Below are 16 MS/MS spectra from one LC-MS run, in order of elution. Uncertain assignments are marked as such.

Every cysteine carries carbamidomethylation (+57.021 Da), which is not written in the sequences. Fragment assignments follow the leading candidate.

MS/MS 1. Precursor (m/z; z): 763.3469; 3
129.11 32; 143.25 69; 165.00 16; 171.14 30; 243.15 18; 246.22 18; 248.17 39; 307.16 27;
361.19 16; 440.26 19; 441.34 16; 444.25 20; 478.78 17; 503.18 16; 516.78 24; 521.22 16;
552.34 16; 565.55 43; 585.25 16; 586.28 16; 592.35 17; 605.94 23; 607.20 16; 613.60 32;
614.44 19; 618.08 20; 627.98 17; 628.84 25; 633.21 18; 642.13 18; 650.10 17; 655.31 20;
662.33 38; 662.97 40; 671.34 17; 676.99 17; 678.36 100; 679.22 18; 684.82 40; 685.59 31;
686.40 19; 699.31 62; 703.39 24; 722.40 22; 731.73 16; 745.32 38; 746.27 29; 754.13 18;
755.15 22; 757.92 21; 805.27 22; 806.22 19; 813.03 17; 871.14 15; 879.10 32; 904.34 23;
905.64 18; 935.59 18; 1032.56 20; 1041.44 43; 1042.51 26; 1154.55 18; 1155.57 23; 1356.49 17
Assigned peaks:
- y2, 307.16
- y3, 444.25
- y6, 805.27
- y7, 904.34
- y8, 1041.44
- y8²⁺, 521.22
- y9, 1154.55
- y11, 1356.49
- y12²⁺, 722.40
- y13²⁺, 757.92
- y16²⁺, 935.59
- b2, 171.14
- b10, 1032.56
- b10²⁺, 516.78
- y1-H2O, 129.11
- y14-H2O²⁺, 813.03
- a2, 143.25
- b16²⁺ or y15²⁺, 879.10
- y8 13C, 1042.51
Suggested sequence: AVSCLNQASTTLHVNCSHCK picked at isotope +1
Assignment confidence: fairly confident, 85%
Other possibilities: none

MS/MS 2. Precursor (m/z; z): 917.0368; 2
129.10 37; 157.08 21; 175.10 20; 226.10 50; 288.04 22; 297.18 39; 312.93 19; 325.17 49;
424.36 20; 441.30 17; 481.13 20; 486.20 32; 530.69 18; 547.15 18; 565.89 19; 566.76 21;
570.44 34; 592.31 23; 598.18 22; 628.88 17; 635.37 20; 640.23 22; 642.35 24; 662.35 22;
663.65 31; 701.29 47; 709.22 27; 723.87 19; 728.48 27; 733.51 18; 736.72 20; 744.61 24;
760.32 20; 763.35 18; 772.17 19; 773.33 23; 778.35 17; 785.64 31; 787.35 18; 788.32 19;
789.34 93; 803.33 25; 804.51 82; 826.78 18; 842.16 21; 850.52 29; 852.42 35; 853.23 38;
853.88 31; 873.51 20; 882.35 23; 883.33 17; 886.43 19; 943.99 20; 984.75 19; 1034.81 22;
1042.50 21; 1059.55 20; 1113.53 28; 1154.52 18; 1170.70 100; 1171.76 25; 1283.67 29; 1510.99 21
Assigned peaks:
- y1, 175.10
- y7, 701.29
- y10, 1042.50
- y11, 1113.53
- y12, 1170.70
- y13, 1283.67
- y13²⁺, 642.35
- y17²⁺, 804.51
- b2, 226.10
- b12²⁺, 566.76
- y1-H2O, 157.08
- b9-H2O, 773.33
- b10-NH3, 873.51
- a7, 635.37
- y12 13C, 1171.76
Suggested sequence: PKPAGVLGAVNKPLSATGR
Assignment confidence: confident, 99%
Other possibilities: none

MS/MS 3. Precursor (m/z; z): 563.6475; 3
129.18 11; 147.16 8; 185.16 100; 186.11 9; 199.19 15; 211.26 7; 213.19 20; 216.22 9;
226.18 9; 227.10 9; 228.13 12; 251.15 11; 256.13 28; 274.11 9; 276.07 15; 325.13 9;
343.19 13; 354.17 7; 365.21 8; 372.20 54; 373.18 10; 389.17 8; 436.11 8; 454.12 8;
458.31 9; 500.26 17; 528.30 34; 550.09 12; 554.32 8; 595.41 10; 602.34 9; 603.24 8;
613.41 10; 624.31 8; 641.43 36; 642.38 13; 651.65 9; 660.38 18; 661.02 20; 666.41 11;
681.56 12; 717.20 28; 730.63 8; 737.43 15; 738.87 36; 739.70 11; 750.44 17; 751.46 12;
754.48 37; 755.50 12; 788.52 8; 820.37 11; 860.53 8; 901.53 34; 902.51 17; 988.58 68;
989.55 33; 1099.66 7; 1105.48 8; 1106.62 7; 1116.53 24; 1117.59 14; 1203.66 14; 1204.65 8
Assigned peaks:
- y1, 147.16
- y3, 372.20
- y4, 528.30
- y5, 641.43
- y6, 754.48
- y7, 901.53
- y8, 988.58
- y9, 1116.53
- y10, 1203.66
- y10²⁺, 602.34
- y12²⁺, 681.56
- y13²⁺, 738.87
- b2, 213.19
- y3-H2O, 354.17
- y6-NH3, 737.43
- y9-NH3, 1099.66
- a2, 185.16
- y3 13C, 373.18
- y5 13C, 642.38
- y6 13C, 755.50
- y7 13C, 902.51
- y8 13C, 989.55
- y9 13C, 1117.59
- y10 13C, 1204.65
Suggested sequence: LVN(deam)GTSQSFIIRPQK
Assignment confidence: fairly confident, 95%
Other possibilities: none

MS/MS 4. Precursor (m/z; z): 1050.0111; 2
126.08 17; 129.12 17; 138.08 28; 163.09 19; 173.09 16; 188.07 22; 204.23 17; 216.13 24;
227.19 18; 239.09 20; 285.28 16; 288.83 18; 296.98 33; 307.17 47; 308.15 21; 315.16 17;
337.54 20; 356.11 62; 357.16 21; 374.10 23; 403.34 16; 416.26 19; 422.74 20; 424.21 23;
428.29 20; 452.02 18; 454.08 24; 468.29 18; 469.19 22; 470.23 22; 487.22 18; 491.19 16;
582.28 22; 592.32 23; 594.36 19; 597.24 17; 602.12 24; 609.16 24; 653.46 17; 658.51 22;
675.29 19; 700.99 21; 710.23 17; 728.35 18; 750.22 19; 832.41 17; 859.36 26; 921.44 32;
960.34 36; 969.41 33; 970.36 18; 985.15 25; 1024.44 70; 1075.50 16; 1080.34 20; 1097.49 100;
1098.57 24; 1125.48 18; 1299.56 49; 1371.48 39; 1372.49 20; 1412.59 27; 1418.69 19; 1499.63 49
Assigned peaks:
- y2, 307.17
- y3, 454.08
- y9, 1075.50
- y11, 1299.56
- y12, 1412.59
- y13, 1499.63
- b3, 315.16
- b4, 416.26
- b5, 487.22
- b10, 1024.44
- y1-H2O, 129.12
- y8-NH3, 921.44
- b3-H2O, 296.98
- b5-H2O, 469.19
- b5-NH3, 470.23
- a2, 173.09
- a14, 1418.69
- b6-H2O or y4, 582.28
Suggested sequence: ISNTAISISDHTALAQFCK with a sodium ion in place of a proton (+21.982 Da); the site is not settled
Assignment confidence: fairly confident, 90%
Other possibilities: none

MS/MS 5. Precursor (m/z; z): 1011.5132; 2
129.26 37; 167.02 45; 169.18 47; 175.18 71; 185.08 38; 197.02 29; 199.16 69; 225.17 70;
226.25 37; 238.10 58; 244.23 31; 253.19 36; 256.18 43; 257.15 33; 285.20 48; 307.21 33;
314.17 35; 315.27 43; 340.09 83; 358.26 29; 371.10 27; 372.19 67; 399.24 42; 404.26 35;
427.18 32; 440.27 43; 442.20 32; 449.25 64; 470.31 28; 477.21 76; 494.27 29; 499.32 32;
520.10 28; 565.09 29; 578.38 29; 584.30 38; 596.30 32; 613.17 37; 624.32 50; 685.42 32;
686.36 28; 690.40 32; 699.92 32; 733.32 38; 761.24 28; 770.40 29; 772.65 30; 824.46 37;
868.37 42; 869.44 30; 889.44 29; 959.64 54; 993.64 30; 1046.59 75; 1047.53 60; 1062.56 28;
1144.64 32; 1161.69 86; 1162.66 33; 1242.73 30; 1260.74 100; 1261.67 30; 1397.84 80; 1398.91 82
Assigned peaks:
- y1, 175.18
- y9, 959.64
- y10, 1046.59
- y11, 1161.69
- y12, 1260.74
- y13, 1397.84
- b2, 225.17
- b3, 340.09
- b4, 477.21
- b5, 624.32
- b6, 761.24
- b9, 1062.56
- y4-H2O, 470.31
- a2, 197.02
- a4, 449.25
- a5, 596.30
- y10 13C, 1047.53
- y11 13C, 1162.66
- y12 13C, 1261.67
- y13 13C, 1398.91
Suggested sequence: SHDHFHVDSSTGLISLLR picked at isotope +1
Assignment confidence: confident, 99%
Other possibilities: none

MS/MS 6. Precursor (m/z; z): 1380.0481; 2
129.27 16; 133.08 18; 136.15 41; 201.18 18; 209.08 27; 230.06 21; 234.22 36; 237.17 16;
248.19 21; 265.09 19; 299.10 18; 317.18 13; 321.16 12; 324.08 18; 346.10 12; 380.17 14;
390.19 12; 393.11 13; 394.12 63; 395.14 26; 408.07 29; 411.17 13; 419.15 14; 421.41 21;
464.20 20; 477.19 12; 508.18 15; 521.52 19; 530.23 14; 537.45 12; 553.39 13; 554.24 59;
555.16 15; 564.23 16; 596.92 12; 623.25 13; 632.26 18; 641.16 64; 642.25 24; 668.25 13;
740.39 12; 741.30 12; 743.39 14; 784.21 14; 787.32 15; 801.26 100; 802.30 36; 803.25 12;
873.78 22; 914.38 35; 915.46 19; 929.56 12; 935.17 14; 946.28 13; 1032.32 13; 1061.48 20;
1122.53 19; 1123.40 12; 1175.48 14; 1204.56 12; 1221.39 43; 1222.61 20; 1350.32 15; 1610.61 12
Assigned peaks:
- y2, 234.22
- y3, 394.12
- y4, 554.24
- y5, 641.16
- y6, 801.26
- y7, 914.38
- y8, 1061.48
- y10, 1350.32
- y14²⁺, 873.78
- b2, 201.18
- b6, 740.39
- y5-H2O, 623.25
- y6-NH3, 784.21
- b3-H2O, 346.10
- b10-NH3, 1204.56
- a9, 1122.53
- y9 or b10, 1221.39
- Y immonium, 136.15
- y4 13C, 555.16
- y5 13C, 642.25
- y6 13C, 802.30
- y7 13C, 915.46
Suggested sequence: VTYN(deam)NFSWHASTECFLCSCCSK
Assignment confidence: leaning, 65%
Other possibilities: VTYNN(deam)FSWHASTECFLCSCCSK [doubtful, 30%]
The doubt is over which residue is modified.

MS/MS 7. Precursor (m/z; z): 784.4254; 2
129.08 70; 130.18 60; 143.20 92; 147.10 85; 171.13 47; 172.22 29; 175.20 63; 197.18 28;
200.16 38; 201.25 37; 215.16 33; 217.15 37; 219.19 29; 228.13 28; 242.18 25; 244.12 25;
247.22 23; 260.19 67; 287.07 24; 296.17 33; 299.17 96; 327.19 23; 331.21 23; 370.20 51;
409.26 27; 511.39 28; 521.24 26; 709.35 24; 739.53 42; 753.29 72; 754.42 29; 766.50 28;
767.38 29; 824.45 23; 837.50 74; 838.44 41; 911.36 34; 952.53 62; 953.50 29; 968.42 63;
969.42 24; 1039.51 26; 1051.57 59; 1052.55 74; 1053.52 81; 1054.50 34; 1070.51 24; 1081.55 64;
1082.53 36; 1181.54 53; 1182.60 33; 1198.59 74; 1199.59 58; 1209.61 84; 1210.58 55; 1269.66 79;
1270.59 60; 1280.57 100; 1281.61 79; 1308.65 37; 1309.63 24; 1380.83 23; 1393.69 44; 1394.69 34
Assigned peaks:
- y1, 147.10
- y2, 260.19
- y9, 952.53
- y10, 1051.57
- y11, 1198.59
- y12, 1269.66
- b2, 171.13
- b3, 299.17
- b4, 370.20
- b7, 753.29
- b10, 968.42
- b11, 1081.55
- b12, 1209.61
- b13, 1308.65
- y1-H2O, 129.08
- y2-H2O, 242.18
- a2, 143.20
- b7 13C, 754.42
- y9 13C, 953.50
- b10 13C, 969.42
- b11 13C, 1082.53
- y11 13C, 1199.59
- b12 13C, 1210.58
- y12 13C, 1270.59
- b13 13C, 1309.63
Suggested sequence: AVQAFVDGSAIQVLK and a sodium ion in place of a proton (+21.982 Da), position not fixed by the fragments
Assignment confidence: fairly confident, 90%
Other possibilities: none

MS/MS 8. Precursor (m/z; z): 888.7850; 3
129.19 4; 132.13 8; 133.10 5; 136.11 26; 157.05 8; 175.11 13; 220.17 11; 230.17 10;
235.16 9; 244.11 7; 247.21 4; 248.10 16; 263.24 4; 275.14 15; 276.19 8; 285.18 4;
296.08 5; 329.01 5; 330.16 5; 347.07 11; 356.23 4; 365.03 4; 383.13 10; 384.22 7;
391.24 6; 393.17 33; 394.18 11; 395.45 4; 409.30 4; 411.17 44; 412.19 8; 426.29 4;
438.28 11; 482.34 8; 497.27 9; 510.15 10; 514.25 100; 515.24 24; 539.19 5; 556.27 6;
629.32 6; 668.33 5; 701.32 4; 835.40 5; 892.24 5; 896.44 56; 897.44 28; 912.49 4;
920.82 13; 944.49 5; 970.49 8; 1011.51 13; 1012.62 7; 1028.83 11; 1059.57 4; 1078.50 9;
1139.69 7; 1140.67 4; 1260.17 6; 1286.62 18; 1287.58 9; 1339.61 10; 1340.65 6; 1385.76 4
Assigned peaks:
- y1, 175.11
- y4, 514.25
- y5, 629.32
- y8, 896.44
- y9, 1011.51
- y10, 1139.69
- y11, 1286.62
- y12, 1385.76
- y16²⁺, 892.24
- y17²⁺, 920.82
- y19²⁺, 1028.83
- y20²⁺, 1078.50
- b2, 248.10
- b3, 411.17
- b4, 510.15
- y1-H2O, 157.05
- y2-H2O, 285.18
- y4-NH3, 497.27
- b3-H2O, 393.17
- a3, 383.13
- Y immonium, 136.11
- b3-H2O 13C, 394.18
- b3 13C, 412.19
- y4 13C, 515.24
- y8 13C, 897.44
- y9 13C, 1012.62
- y10 13C, 1140.67
- y11 13C, 1287.58
Suggested sequence: CSYVVTN(deam)GLGINVFKDPVADPNKR
Assignment confidence: fairly confident, 95%
Other possibilities: none

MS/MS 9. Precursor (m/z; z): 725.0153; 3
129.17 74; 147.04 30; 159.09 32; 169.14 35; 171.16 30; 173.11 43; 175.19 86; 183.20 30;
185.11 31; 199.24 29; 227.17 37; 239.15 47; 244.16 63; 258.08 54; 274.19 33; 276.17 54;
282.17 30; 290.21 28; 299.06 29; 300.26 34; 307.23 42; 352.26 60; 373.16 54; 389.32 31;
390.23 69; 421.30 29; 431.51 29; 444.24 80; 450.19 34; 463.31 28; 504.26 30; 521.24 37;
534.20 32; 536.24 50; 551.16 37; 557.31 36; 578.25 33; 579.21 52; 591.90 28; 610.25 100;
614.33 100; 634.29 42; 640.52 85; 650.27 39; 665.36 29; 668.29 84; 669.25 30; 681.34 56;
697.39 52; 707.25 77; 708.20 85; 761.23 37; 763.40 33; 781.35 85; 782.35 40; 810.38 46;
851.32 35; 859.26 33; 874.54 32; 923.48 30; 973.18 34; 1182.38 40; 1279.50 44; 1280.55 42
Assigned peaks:
- y1, 147.04
- y2, 307.23
- y4, 536.24
- y5, 665.36
- y6, 851.32
- y9, 1182.38
- y9²⁺, 591.90
- y10, 1279.50
- y10²⁺, 640.52
- b2, 239.15
- b3, 352.26
- b6, 668.29
- b7, 781.35
- y2-NH3, 290.21
- b7-H2O, 763.40
- y3 or b4-H2O, 421.30
- W immonium, 159.09
- b6 13C, 669.25
- b7 13C, 782.35
- y10 13C, 1280.55
Suggested sequence: THLSTQLLPPSFWEN(deam)NCK
Assignment confidence: tentative, 60%
Other possibilities: THLSTQLLPPSFWENN(deam)CK [tentative, 40%]
The doubt is over which residue is modified.

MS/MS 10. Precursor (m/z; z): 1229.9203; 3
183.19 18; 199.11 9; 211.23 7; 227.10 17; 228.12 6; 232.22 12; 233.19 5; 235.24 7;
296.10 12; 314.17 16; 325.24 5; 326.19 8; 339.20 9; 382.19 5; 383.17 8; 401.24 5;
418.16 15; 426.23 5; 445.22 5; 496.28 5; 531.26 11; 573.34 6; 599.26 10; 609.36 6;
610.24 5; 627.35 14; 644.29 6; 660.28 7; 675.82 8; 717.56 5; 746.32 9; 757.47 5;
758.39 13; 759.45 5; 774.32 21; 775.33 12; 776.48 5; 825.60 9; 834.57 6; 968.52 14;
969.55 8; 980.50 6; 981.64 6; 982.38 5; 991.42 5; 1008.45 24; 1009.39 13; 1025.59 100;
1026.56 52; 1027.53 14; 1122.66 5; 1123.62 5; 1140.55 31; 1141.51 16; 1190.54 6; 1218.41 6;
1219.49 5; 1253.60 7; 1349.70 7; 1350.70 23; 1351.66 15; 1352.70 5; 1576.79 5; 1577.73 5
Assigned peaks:
- y2, 232.22
- y4, 418.16
- y5, 531.26
- y6, 644.29
- y7, 758.39
- y9, 968.52
- y10, 1025.59
- y11, 1140.55
- y12, 1253.60
- y13, 1350.70
- y13²⁺, 675.82
- y15, 1576.79
- b5²⁺, 314.17
- b6, 774.32
- b8, 1008.45
- b12²⁺, 717.56
- b14²⁺, 834.57
- y4-NH3, 401.24
- y11-H2O, 1122.66
- y11-NH3, 1123.62
- b14-H2O²⁺, 825.60
- a5, 599.26
- a6, 746.32
- a8, 980.50
- a10, 1190.54
- y7 13C, 759.45
- b6 13C, 775.33
- y9 13C, 969.55
- b8 13C, 1009.39
- y10 13C, 1026.56
- y11 13C, 1141.51
- y13 13C, 1351.66
- y15 13C, 1577.73
Suggested sequence: MTEQHFPHPIQSFSPESMPEPLN(deam)GPINILGEGR
Assignment confidence: fairly confident, 90%
Other possibilities: MTEQHFPHPIQSFSPESMPEPLNGPIN(deam)ILGEGR [doubtful, 5%]
The doubt is over which residue is modified.

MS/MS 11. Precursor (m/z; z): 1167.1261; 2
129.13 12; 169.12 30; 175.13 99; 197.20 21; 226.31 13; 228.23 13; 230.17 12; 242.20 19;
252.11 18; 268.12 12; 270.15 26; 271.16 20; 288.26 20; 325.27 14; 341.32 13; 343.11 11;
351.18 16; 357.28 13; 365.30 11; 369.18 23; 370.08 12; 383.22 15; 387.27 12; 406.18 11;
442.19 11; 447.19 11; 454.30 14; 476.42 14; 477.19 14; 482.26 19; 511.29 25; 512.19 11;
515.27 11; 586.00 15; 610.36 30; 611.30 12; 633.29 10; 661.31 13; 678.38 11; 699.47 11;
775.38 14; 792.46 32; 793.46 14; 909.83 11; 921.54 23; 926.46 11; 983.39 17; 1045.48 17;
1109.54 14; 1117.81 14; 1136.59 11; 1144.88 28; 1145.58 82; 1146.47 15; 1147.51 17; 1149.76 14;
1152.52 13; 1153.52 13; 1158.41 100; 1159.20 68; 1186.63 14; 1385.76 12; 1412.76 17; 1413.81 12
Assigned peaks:
- y1, 175.13
- y2, 288.26
- y3, 387.27
- y4, 515.27
- y5, 678.38
- y6, 792.46
- y7, 921.54
- y15²⁺, 926.46
- y19²⁺, 1117.81
- b2, 197.20
- b3, 268.12
- b4, 369.18
- b5, 482.26
- b6, 610.36
- b13, 1412.76
- y2-H2O, 270.15
- y6-NH3, 775.38
- y9-NH3, 1152.52
- b4-H2O, 351.18
- a2, 169.12
- a4, 341.32
- a5, 454.30
- parent-H2O²⁺, 1158.41
- b6 13C, 611.30
- y6 13C, 793.46
- b13 13C, 1413.81
Suggested sequence: VPATLQVLQTLPEENYQVLR, carrying a sodium ion in place of a proton (+21.982 Da) at an undetermined site
Assignment confidence: fairly confident, 90%
Other possibilities: none

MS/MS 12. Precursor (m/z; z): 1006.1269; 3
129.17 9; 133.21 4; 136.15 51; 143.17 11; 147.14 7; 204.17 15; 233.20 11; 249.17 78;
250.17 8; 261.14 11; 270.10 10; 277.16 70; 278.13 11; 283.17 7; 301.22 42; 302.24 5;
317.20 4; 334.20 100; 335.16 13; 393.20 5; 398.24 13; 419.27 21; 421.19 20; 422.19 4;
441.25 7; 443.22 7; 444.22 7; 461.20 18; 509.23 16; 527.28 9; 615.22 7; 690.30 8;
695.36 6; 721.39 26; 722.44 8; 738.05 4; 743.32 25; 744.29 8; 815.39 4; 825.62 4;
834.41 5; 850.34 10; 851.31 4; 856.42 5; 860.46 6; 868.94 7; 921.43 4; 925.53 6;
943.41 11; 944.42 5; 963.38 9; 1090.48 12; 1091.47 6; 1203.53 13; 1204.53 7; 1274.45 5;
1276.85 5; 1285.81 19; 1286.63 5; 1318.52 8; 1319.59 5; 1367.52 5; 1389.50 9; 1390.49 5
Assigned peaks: none made
Suggested sequence: unknown

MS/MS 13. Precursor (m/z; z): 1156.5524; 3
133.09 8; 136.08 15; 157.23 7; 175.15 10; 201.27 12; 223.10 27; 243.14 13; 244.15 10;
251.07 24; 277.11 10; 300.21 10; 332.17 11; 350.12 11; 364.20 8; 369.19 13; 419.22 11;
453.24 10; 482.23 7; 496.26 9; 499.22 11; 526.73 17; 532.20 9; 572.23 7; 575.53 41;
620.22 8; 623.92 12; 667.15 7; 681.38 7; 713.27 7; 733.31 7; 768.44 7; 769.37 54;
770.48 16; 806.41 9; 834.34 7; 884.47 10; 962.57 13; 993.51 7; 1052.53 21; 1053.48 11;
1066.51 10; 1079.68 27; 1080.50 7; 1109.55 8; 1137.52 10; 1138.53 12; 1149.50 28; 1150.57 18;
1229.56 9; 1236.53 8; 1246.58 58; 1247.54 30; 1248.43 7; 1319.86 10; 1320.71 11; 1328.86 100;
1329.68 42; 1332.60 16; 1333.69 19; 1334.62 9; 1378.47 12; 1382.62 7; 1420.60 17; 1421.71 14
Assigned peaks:
- y1, 175.15
- y4, 496.26
- y6, 769.37
- y7, 884.47
- y9, 1052.53
- y9²⁺, 526.73
- y10, 1149.50
- y10²⁺, 575.53
- y11, 1246.58
- y11²⁺, 623.92
- y12, 1333.69
- y13, 1420.60
- y21²⁺, 1137.52
- y23²⁺, 1236.53
- y25²⁺, 1328.86
- y26²⁺, 1378.47
- b2, 251.07
- b3, 364.20
- b6, 713.27
- b12, 1332.60
- y11-NH3, 1229.56
- b5-H2O, 532.20
- a2, 223.10
- Y immonium, 136.08
- y6 13C, 770.48
- y9 13C, 1053.48
- y10 13C, 1150.57
- y11 13C, 1247.54
- y12 13C, 1334.62
- y13 13C, 1421.71
Suggested sequence: SYIEGYVPSQADVAVFEAVSSPPPADLCHALR and a sodium ion in place of a proton (+21.982 Da), position not fixed by the fragments
Assignment confidence: fairly confident, 90%
Other possibilities: none

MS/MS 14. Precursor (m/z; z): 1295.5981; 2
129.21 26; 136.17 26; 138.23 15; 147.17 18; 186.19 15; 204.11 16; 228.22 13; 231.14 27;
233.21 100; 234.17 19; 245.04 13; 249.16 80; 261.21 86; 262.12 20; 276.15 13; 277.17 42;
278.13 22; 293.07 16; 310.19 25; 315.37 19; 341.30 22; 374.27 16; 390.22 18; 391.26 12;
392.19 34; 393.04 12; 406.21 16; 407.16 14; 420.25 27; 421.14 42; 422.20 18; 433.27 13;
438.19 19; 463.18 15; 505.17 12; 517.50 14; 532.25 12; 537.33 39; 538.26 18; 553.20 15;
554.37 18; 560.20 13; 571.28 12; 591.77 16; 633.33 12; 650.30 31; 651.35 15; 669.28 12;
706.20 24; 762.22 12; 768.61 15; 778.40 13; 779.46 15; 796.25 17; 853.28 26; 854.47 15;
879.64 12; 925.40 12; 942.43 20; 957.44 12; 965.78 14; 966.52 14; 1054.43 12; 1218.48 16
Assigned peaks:
- y1, 147.17
- y2, 310.19
- y3, 438.19
- y4, 537.33
- y6, 779.46
- y7, 942.43
- b2, 277.17
- b3, 390.22
- b8, 966.52
- y3-H2O, 420.25
- a2, 249.16
- y5-NH3 or b5-NH3, 633.33
- b5 or y5, 650.30
- Y immonium, 136.17
- y4 13C, 538.26
Suggested sequence: EFIPYMANEYNFQYELVQYK picked at isotope +1
Assignment confidence: tentative, 45%
Other possibilities: EFIPYMANEYNFQ(deam)YELVQYK [doubtful, 35%]
Deamidation and a 13C precursor both add about 1 Da.

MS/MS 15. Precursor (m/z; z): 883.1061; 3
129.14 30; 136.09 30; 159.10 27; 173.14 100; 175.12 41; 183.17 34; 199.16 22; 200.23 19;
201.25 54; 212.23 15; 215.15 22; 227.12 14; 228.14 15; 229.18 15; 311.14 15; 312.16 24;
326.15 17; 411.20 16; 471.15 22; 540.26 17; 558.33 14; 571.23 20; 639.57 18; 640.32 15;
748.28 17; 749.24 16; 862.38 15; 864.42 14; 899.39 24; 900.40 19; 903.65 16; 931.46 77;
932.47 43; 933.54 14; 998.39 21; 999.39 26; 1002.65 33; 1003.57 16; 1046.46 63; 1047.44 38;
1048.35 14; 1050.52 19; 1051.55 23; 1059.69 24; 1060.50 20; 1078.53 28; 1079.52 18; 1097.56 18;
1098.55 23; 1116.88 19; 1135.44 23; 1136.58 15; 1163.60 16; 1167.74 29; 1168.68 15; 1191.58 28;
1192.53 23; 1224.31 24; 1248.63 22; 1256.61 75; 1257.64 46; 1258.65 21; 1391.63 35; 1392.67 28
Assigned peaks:
- y1, 175.12
- y2, 312.16
- y3, 411.20
- y4, 558.33
- y8, 931.46
- y9, 1046.46
- y11, 1256.61
- y15²⁺, 903.65
- y17²⁺, 1002.65
- y18²⁺, 1059.69
- y19²⁺, 1116.88
- y20²⁺, 1167.74
- y21²⁺, 1224.31
- b2, 201.25
- b12, 1391.63
- y4-H2O, 540.26
- y18-H2O²⁺, 1050.52
- b2-H2O, 183.17
- a2, 173.14
- W immonium, 159.10
- y8 13C, 932.47
- y9 13C, 1047.44
- y11 13C, 1257.64
- b12 13C, 1392.67
Suggested sequence: SILTDNPTWIIDPIDGTTNFVHR plus a sodium ion in place of a proton (+21.982 Da), site not determined
Assignment confidence: fairly confident, 90%
Other possibilities: none

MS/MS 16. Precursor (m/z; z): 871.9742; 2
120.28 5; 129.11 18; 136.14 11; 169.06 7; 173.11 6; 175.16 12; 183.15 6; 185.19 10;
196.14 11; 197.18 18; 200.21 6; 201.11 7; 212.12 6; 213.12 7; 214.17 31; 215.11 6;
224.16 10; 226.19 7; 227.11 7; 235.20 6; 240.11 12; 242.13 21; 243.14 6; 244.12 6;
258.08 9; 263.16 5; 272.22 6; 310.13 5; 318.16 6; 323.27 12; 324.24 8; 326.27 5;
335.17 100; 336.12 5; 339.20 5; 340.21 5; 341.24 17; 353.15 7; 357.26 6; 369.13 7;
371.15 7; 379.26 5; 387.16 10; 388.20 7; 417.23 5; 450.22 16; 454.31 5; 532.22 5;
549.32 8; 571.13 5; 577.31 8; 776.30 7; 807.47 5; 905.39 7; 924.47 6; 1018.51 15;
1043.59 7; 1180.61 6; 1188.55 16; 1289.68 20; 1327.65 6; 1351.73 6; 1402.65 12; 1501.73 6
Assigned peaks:
- y1, 175.16
- y2, 335.17
- y3, 450.22
- y4, 549.32
- y6, 776.30
- y7, 905.39
- y8, 1018.51
- y10, 1188.55
- y11, 1289.68
- y12, 1402.65
- y13, 1501.73
- b2, 242.13
- b3, 341.24
- b4, 454.31
- y2-NH3, 318.16
- y4-NH3, 532.22
- b2-H2O, 224.16
- b3-H2O, 323.27
- a2, 214.17
Suggested sequence: QIVLTGILEQVVN(deam)CR
Assignment confidence: confident, 99%
Other possibilities: none

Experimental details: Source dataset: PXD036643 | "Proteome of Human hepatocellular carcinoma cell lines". Sample from Homo sapiens. Experimental condition: run type: fraction series; strain: HCCLM3; material: cultured cells; health: hepatocellular carcinoma; medium: DMEM with 10% fetal bovine serum; extract: whole-cell lysate tryptic peptides, high-pH reversed-phase fractionated; fraction: 6. Digestion protease: trypsin. Fragmentation: HCD; instrument: Q Exactive HF. Fragment masses are of low resolution, good to about 0.5 m/z.